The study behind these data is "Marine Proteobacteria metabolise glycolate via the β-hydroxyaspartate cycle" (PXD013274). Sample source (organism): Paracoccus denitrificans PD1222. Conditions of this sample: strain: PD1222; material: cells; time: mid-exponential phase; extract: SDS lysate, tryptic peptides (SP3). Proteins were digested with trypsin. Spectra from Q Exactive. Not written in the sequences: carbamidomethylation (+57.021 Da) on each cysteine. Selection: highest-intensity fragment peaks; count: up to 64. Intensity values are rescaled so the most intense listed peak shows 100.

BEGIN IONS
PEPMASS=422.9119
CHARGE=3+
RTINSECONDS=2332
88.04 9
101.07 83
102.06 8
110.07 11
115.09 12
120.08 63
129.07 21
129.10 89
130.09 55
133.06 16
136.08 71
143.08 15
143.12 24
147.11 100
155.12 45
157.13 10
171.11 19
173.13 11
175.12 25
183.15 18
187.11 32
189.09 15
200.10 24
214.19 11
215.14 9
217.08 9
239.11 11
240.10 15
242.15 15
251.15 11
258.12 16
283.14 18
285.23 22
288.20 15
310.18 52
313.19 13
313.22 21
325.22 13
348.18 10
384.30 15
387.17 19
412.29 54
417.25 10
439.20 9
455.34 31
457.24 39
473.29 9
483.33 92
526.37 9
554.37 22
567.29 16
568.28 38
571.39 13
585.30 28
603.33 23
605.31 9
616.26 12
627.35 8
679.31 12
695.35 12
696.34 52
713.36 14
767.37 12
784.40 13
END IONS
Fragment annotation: 147.11 y1 +K, 310.18 y2 +Y, 457.24 y3 +F, 585.30 y4 +Q, 713.36 y5 +Q, 784.40 y6 +A, 313.22 b3 +KIA, 412.29 b4 +V, 483.33 b5 +A, 554.37 b6 +A, 129.10 y1-H2O, 130.09 y1-NH3, 567.29 y4-H2O, 568.28 y4-NH3, 696.34 y5-NH3, 767.37 y6-NH3, 214.19 a2, 285.23 a3, 455.34 a5, 526.37 a6, 115.09 internal-AA-CO, 143.08 internal-AA, 143.12 internal-AV-CO, 171.11 internal-AV, 200.10 internal-AQ, 242.15 internal-AVA, 313.19 internal-AVAA, 439.20 internal-QFY, 101.07 imm Q, 120.08 imm F, 136.08 imm Y
Peptide matches:
1) KIAVAAQQFYK 99%
PTMs: none
Precursor mass error: +0.5 ppm
Matched intensity: 69%
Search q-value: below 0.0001
Order not fixed by the main ion series: K1-A3